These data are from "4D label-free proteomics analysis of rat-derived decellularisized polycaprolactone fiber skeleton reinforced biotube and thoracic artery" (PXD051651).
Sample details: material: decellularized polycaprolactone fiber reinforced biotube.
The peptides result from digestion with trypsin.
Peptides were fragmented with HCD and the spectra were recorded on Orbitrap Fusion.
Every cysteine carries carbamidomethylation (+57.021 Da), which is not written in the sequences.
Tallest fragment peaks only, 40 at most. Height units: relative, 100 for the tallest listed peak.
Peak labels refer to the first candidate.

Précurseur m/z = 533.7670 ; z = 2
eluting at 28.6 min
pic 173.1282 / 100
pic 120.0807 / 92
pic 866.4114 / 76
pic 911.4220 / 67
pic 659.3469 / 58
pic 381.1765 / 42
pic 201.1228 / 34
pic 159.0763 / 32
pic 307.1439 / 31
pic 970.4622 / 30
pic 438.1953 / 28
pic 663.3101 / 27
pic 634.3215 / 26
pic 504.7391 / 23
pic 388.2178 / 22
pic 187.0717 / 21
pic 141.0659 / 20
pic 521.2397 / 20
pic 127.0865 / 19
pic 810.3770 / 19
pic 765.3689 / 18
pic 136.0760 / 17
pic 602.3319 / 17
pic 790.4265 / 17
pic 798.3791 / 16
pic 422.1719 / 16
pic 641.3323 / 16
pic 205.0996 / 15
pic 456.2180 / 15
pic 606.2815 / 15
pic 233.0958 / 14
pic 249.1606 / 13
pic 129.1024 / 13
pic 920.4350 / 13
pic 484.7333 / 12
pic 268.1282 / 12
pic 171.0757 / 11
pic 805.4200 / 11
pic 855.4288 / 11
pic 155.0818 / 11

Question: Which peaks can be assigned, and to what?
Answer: y1-18 129.1024 | a2 173.1282 | b2 201.1228 | y2 307.1439 | y3 422.1719 | y4 521.2397 | y5 634.3215 | y6 765.3689 | y7 866.4114 | b8 920.4350

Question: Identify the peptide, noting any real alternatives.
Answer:
  TVTMIVDCK	99%

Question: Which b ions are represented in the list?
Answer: b2 and b8.

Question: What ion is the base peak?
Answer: The ion observed at m/z 173.1282 is a2. It represents the first 2 residues (TV), charge 1+, minus CO.